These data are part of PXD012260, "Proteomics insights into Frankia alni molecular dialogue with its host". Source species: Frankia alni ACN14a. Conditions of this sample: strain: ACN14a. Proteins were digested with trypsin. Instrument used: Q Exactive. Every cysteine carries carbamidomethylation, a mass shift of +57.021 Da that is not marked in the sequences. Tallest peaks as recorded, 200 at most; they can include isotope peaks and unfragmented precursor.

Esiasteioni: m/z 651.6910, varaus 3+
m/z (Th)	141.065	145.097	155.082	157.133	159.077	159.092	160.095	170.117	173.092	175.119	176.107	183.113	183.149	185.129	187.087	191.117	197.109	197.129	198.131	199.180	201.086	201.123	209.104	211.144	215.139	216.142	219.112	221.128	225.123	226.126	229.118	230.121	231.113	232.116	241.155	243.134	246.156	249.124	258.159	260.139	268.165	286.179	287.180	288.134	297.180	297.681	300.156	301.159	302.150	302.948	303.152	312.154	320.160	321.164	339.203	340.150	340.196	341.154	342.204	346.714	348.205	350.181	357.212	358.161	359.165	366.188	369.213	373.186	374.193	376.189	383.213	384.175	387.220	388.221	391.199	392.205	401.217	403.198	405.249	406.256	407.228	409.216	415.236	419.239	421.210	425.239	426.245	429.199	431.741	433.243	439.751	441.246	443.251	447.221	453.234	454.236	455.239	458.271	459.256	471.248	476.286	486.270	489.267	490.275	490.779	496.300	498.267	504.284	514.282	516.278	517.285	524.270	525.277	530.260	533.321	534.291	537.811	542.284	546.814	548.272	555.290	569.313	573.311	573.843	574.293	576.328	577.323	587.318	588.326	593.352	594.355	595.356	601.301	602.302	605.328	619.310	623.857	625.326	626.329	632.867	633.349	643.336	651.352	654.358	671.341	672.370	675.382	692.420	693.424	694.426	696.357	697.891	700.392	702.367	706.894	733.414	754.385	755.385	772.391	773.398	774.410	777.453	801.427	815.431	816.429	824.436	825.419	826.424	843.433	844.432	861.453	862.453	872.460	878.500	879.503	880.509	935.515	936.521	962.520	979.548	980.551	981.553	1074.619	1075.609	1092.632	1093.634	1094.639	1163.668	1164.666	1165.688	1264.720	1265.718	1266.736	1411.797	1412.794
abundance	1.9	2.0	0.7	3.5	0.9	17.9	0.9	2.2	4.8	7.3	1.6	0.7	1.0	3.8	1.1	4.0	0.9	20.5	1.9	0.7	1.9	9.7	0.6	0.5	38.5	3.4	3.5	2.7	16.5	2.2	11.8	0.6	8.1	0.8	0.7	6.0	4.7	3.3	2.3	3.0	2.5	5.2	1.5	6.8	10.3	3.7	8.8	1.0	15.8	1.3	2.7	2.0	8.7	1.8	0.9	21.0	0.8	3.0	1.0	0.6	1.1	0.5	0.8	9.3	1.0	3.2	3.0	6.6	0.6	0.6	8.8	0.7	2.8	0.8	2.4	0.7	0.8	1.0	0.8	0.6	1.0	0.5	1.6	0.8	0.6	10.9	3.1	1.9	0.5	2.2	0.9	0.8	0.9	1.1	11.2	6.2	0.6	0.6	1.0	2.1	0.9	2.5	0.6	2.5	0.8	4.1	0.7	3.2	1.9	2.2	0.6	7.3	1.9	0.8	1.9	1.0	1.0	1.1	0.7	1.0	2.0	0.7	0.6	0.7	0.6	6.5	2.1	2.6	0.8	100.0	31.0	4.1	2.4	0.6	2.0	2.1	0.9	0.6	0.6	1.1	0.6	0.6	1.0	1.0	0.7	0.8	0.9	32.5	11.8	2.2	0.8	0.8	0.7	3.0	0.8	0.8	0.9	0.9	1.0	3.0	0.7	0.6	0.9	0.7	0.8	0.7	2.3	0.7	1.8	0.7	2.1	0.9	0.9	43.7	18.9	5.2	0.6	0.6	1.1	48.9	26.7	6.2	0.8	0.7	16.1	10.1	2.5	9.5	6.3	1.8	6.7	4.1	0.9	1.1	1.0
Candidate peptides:
* ELDLAFTALTWVPLHAR, very strong
Chemical formula: C92H141N23O24 | Precursor mass error: -0.4 ppm | Intensity explained: 85% | Backbone bonds with an ion: 15 of 16 | Source protein: TfxG-like immunity protein against TfxA-like peptides (FRAAL3947, Q0RIS6) | Measured neutral mass: 1952.051 Da | Residues whose order the peaks leave open: E1-L2
Fragment assignments: 145.097 (int TA-CO); 155.082 (int TA-H2O); 157.133 (int LA-CO); 159.092 (imm(W)); 160.095 (imm(W) iso1); 173.092 (int TA); 175.119 (y1); 183.149 (int PL-CO); 185.129 (int LA); 191.117 (int AF-CO); 197.129 (int VP); 198.131 (int VP iso1); 201.123 (int LD-CO); 209.104 (int HA); 211.144 (int PL); 215.139 (a2); 216.142 (a2 iso1); 219.112 (int AF); 221.128 (int FT-CO); 225.123 (b2-H2O); 226.126 (b2-H2O iso1); 229.118 (int LD); 230.121 (int LD iso1); 231.113 (int FT-H2O); 232.116 (int FT-H2O iso1); 243.134 (b2); 246.156 (y2); 249.124 (int FT); 260.139 (int TW-CO); 268.165 (int TAL-H2O); 286.179 (int TAL); 287.180 (int TAL iso1); 288.134 (int TW); 297.180 (y5++); 297.681 (y5++ iso1); 300.156 (int DLA); 301.159 (int DLA iso1); 302.150 (int AFT-H2O); 303.152 (int AFT-H2O iso1); 320.160 (int AFT); 321.164 (int AFT iso1); 340.150 (b3-H2O); 341.154 (b3-H2O iso1); 342.204 (int LDL); 346.714 (y6++); 348.205 (int PLH); 358.161 (b3); 359.165 (b3 iso1); 366.188 (y3-NH3); 383.213 (y3); 391.199 (int AFTA); 392.205 (int AFTA iso1); 401.217 (int LTW); 419.239 (int PLHA); 433.243 (int LAFT); 439.751 (y7++); 443.251 (a4); 447.221 (int DLAF); 453.234 (b4-H2O); 454.236 (b4-H2O iso1); 455.239 (b4-H2O iso2); 471.248 (b4); 490.275 (y8++); 490.779 (y8++ iso1); 496.300 (y4); 524.270 (b5-H2O); 525.277 (b5-H2O iso1); 537.811 (y9-H2O++); 542.284 (b5); 546.814 (y9++); 576.328 (y5-NH3); 593.352 (y5); 594.355 (y5 iso1); 595.356 (y5 iso2); 623.857 (y11-H2O++); 632.867 (y11++); 671.341 (b6-H2O); 692.420 (y6); 693.424 (y6 iso1); 694.426 (y6 iso2); 772.391 (b7-H2O); 843.433 (b8-H2O); 844.432 (b8-H2O iso1); 878.500 (y7); 879.503 (y7 iso1); 880.509 (y7 iso2); 962.520 (y8-NH3); 979.548 (y8); 980.551 (y8 iso1); 981.553 (y8 iso2); 1074.619 (y9-H2O); 1092.632 (y9); 1093.634 (y9 iso1); 1094.639 (y9 iso2); 1163.668 (y10); 1164.666 (y10 iso1); 1264.720 (y11); 1265.718 (y11 iso1); 1411.797 (y12); 1412.794 (y12 iso1)